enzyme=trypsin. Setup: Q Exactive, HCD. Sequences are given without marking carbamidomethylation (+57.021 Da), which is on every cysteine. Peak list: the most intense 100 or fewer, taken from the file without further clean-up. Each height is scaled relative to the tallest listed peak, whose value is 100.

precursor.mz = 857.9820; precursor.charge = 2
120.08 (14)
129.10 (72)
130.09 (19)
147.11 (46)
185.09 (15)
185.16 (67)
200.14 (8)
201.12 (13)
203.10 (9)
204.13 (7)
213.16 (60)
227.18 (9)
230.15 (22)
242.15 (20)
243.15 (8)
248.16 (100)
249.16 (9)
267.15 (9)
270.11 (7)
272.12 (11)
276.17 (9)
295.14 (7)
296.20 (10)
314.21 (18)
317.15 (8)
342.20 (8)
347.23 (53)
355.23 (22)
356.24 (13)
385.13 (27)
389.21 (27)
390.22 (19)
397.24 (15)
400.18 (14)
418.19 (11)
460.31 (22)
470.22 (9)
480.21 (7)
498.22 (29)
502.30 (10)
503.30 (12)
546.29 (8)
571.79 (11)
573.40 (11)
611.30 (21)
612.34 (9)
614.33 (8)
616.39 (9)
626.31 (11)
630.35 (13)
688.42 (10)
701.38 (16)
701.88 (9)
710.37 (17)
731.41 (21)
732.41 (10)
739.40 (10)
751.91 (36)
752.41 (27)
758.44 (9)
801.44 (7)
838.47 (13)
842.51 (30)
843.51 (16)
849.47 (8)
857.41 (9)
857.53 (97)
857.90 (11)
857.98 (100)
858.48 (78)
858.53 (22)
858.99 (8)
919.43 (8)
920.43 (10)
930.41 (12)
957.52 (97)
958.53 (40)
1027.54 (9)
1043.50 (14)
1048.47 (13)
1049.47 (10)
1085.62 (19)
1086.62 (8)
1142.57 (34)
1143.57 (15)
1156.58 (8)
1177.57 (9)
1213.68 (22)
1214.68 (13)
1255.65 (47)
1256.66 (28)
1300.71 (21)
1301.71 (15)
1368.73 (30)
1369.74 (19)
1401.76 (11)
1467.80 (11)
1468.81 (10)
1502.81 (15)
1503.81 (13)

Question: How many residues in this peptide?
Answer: 17 residues in total.

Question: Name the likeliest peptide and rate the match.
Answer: LVTTSGAKPGDDIIVTK (99%)

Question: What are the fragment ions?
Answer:
- 857.98: p^2
- 248.16: y2
- 957.52: y9
- 858.48: p^2 13C
- 129.10: y1-H2O
- 185.16: a2
- 213.16: b2
- 347.23: y3
- 1255.65: b13
- 147.11: y1
- 958.53: y9 13C
- 751.91: y15^2
- 1142.57: b12
- 1368.73: b14
- 498.22: int PGDDI
- 1256.66: b13 13C
- 752.41: y15^2 13C
- 385.13: int PGDD
- 460.31: y4
- 230.15: y2-H2O
- 1213.68: y12
- 611.30: int PGDDII
- 1300.71: y13
- 130.09: y1-NH3
- 1369.74: b14 13C
- 1085.62: y10
- 314.21: b3
- 701.38: y14^2
- 1143.57: b12 13C
- 1502.81: y15
- 185.09: int TT-H2O
- 397.24: b4-H2O
- 1301.71: y13 13C
- 630.35: b7
- 838.47: b9-NH3
- 1214.68: y12 13C
- 1503.81: y15 13C
- 201.12: int VT
- 573.40: y5
- 571.79: b12^2
- 1401.76: y14
- 1467.80: b15
- 1468.81: b15 13C
- 688.42: y6
- 296.20: b3-H2O
- 701.88: y14^2 13C
- 758.44: b8
- 227.18: int II
- 1027.54: b11
- 203.10: int TT
- 249.16: y2 13C
- 200.14: int AK
- 858.99: p^2 13C2
- 849.47: p-NH3^2
- 342.20: int DII
- 317.15: int TSGA
- 1086.62: y10 13C
- 801.44: y16^2
- 270.11: int PGD

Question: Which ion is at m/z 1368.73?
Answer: The peak at m/z 1368.73 is b14: the first 14 residues (LVTTSGAKPGDDII), charge 1+.